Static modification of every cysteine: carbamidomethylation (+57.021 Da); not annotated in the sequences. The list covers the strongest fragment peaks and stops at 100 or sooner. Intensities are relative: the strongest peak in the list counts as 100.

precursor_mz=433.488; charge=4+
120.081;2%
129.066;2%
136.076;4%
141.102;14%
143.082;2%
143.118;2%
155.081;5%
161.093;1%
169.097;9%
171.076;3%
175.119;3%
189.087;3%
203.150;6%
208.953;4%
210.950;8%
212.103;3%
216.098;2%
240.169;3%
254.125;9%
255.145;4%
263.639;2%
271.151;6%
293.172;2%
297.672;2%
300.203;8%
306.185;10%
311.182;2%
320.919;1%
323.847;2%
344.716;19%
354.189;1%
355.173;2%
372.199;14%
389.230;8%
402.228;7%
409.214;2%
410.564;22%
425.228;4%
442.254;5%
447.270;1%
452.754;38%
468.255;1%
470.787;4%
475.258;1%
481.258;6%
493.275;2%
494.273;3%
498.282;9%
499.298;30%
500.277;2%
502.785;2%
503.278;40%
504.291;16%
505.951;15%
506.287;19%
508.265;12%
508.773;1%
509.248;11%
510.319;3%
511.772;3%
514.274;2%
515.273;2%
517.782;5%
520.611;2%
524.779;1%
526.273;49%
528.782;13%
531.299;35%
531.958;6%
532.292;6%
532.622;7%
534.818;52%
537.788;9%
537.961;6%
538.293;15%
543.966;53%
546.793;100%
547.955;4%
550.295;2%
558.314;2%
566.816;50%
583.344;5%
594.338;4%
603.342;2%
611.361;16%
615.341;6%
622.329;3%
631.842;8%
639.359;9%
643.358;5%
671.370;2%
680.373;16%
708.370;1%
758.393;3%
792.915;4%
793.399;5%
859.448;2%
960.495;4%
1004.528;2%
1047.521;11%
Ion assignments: immonium F = 120.081, internal PG = 155.081, internal ST-CO = 161.093, internal ST-H2O = 171.076, internal ST = 189.087, y(1) = 203.150, b(2) = 216.098, b(5) 2+ = 263.639, internal NR = 271.151, y(2) = 300.203, internal RPG = 311.182, y(5) 2+ = 344.716, b(3)-H2O = 354.189, b(3)-NH3 = 355.173, b(3) = 372.199, internal R[+28.0313]GF = 389.230, y(6) 2+ = 402.228, internal NRPG = 425.228, y(3) = 447.270, y(7) 2+ = 452.754, y(8)-H2O 2+ = 494.273, a(5) = 498.282, y(8) 2+ = 503.278, y(4) = 504.291, y(13) 3+ = 505.951, y(13) 3+ M+1 = 506.287, b(5)-H2O = 508.265, b(5)-NH3 = 509.248, b(5) = 526.273, y(9)-H2O 2+ = 537.788, y(14) 3+ = 543.966, y(9) 2+ = 546.793, y(10) 2+ = 603.342, a(6) = 611.361, b(6)-NH3 = 622.329, y(11) 2+ = 631.842, b(6) = 639.359, y(12)-H2O 2+ = 671.370, y(12) 2+ = 680.373
ID: TNRPGISTTDR[+28.0313]GFPR[+28.0313] 0.90
Modifications: dimethylation on R11 and dimethylation on R15
Formula: C74H123N25O23
Calculated mass: 1729.9224 Da
Share of listed intensity explained: 55%
Bonds covered: 14 of 14
Stretches of unproven order: none

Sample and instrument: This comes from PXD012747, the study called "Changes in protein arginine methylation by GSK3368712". Taxon: Homo sapiens. The digesting enzyme was trypsin. Dissociation method: HCD.